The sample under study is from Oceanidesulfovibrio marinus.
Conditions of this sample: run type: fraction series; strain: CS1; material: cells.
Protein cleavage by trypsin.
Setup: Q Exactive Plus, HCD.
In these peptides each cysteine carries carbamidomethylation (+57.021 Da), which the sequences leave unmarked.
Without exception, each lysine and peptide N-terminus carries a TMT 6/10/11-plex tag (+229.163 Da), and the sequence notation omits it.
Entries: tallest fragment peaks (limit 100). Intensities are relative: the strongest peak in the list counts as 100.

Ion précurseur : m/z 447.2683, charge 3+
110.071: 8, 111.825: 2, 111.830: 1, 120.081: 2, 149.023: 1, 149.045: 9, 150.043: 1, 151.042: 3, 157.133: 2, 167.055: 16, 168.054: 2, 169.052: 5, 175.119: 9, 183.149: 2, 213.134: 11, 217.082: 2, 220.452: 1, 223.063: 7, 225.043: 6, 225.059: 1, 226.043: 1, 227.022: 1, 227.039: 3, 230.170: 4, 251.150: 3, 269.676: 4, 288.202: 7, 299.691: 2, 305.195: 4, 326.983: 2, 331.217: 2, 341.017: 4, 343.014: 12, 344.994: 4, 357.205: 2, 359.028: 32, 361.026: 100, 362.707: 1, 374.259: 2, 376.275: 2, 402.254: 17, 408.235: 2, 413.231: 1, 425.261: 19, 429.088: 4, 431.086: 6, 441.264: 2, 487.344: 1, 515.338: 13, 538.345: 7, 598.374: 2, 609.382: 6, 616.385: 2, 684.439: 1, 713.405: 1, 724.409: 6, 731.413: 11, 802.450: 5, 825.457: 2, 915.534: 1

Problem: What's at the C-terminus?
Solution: That is arginine (R).

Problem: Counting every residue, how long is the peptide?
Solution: 10 residues in total.

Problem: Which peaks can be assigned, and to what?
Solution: 175.119 = y1, 288.202 = y2, 425.261 = y3, 213.134 = y3²⁺, 538.345 = y4, 269.676 = y4²⁺, 609.382 = y5, 305.195 = y5²⁺, 724.409 = y6, 362.707 = y6²⁺, 825.457 = y7, 413.231 = y7²⁺, 331.217 = b1, 402.254 = b2, 515.338 = b3, 616.385 = b4, 731.413 = b5, 802.450 = b6, 915.534 = b7, 408.235 = y3-NH3, 598.374 = b4-H2O, 713.405 = b5-H2O, 374.259 = a2, 487.344 = a3, 441.264 = parent-H2O³⁺, 110.071 = immonium H, 230.170 = cleaved tag

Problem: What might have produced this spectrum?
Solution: TALTDALHLR
Probability correct: 99%
Next best: nothing close

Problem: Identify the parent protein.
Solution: Thioredoxin reductase (DQK91_04785, A0A6P1ZNS9), residues 439 to 448; it is shared, with other genes numbering 1.

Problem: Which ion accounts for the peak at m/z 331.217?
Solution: Assignment for m/z 331.217: b1, i.e. the first residue (T), charge 1+.

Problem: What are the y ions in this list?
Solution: y1, y2, y3, y4, y5, y6 and y7.